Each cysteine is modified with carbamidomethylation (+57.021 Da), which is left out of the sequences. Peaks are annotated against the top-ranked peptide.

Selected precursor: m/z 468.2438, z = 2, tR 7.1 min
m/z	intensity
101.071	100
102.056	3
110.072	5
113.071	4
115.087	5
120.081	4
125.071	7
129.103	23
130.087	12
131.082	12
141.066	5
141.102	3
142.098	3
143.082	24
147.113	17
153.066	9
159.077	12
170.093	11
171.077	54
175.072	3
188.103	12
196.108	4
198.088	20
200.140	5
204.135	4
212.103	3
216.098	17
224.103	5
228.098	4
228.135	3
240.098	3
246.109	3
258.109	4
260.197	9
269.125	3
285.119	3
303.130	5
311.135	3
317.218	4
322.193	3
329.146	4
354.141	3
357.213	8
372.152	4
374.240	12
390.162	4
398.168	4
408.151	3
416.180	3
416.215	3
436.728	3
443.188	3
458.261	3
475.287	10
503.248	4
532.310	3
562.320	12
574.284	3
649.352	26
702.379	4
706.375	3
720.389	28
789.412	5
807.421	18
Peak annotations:
* 147.11 = y1
* 475.29 = y5
* 562.32 = y6
* 649.35 = y7
* 706.38 = y8
* 807.42 = y9
* 574.28 = b6
* 129.10 = y1-H2O
* 130.09 = y1-NH3
* 458.26 = y5-NH3
* 789.41 = y9-H2O
* 212.10 = b2-H2O
* 269.13 = b3-H2O
* 443.19 = b5-H2O
* 101.07 = a1
* 198.09 = int GGT-H2O
* 216.10 = int GGT
* 228.10 = int TGS-H2O
* 228.14 = int IGG
* 246.11 = int TGS
Suggested sequence: QTGSSIGGTK
Certainty: 99%
Alternative assignments: -
Mods: none
Chemical formula: C37H66N12O16
Mass error: +1.1 ppm
Backbone bonds with an ion: 7 of 9
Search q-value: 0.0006
Protein match: TBC1 domain family member 9B (Tbc1d9b, Q5SVR0)
Location: 401-410
Species: Mus musculus

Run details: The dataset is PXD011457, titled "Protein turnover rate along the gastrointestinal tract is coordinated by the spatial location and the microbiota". Species of origin: Mus musculus. Sample conditions: fraction: SAX fraction pH 11. Enzymatic digestion was performed using trypsin. Fragmentation used: HCD.